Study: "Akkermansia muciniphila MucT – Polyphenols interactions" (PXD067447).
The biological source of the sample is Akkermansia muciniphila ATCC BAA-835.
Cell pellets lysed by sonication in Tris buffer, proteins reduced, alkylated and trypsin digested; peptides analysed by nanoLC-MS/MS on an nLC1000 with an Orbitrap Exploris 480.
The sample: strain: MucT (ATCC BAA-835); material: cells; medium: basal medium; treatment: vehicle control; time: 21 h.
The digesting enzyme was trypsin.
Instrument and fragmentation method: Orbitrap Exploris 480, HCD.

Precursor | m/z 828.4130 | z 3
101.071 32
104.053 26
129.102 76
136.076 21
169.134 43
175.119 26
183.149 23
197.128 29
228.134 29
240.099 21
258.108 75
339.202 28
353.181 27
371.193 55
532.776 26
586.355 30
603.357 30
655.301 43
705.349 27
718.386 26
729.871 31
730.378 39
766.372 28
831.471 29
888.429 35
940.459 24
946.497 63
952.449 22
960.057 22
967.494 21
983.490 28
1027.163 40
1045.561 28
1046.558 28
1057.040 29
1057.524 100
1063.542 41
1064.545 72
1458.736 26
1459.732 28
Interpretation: QELPLQSNDPMNAVDLDTAQKR, 90%
Modified residues: none | Chemical formula: C103H171N31O38S | Precursor mass error: +2.0 ppm | Bond coverage: 9 of 21 | From protein: Outer membrane protein assembly factor BamA (Amuc_1053, B2UQZ4) | Position in protein: 417-438 | Precursor neutral mass: 2482.217 Da | Order not fixed by the main ion series: Q1-E2, P4-D9, P10-A13, T18-K21
Labelled peaks: 101.071 is a1, 104.053 is imm. M, 175.119 is y1, 240.099 is b2-H2O, 258.108 is b2, 339.202 is PLQ internal, 353.181 is b3-H2O, 371.193 is b3, 603.357 is y5, 655.301 is PLQSND internal, 718.386 is y6, 729.871 is y13^2+, 730.378 is y13^2+ M+1, 831.471 is y7, 946.497 is y8, 1045.561 is y9, 1046.558 is y9 M+1, 1458.736 is y13, 1459.732 is y13 M+1